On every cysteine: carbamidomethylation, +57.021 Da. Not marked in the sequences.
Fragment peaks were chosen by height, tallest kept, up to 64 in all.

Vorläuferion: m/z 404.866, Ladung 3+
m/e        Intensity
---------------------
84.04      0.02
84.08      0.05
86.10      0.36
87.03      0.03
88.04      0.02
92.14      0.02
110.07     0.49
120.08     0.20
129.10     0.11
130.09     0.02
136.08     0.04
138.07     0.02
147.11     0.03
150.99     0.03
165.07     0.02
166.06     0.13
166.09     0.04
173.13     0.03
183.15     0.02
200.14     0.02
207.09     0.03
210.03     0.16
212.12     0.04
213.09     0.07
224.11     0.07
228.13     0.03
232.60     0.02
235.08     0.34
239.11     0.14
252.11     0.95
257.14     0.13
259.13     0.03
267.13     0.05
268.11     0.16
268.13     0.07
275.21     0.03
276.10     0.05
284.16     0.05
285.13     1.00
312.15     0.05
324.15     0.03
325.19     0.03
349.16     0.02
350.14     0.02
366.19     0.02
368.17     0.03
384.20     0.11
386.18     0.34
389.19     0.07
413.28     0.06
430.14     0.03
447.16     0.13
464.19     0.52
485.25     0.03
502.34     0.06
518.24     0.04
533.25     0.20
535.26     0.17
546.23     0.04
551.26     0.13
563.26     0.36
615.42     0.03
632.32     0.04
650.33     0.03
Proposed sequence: NHPDVVFHTF - 99%
Theoretical neutral mass: 1211.5724 Da
Intensity explained: 74%
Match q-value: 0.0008
Organism: Coprothermobacter proteolyticus
Fragment matches: y1 = 166.09, y2 = 267.13, y4 = 551.26, y5 = 650.33, b2 = 252.11, b3 = 349.16, b4 = 464.19, b4 2+ = 232.60, b5 = 563.26, y3-H2O = 386.18, y4-H2O = 533.25, y5-H2O = 632.32, y6-H2O 2+ = 366.19, b2-NH3 = 235.08, b4-NH3 = 447.16, b5-NH3 = 546.23, a2 = 224.11, a5 = 535.26, internal-PD = 213.09, internal-HT = 239.11, internal-FH-CO = 257.14, internal-FH = 285.13, internal-PDV = 312.15, internal-HPD = 350.14, internal-VFH = 384.20, internal-VFHT = 485.25, imm D = 88.04, imm H = 110.07, imm F = 120.08

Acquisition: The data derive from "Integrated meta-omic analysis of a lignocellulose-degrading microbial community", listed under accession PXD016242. A cellulose-degrading, methane-producing microbial consortium (SEM1b) enriched from a biogas reactor was grown on spruce cellulose and sampled over its life cycle at eight time points in triplicate flasks. Metaproteomics, with metatranscriptomics and metabolomics, was used to estimate absolute protein and RNA levels and protein-to-RNA ratios per population over time. The sample: organism: SEM1b microbial consortium (Ruminiclostridium thermocellum, Coprothermobacter proteolyticus, Methanothermobacter thermautotrophicus and others); material: cells from culture; medium: spruce cellulose medium; time: 38 h. Protease used: trypsin. Spectra were recorded on Q Exactive using HCD fragmentation.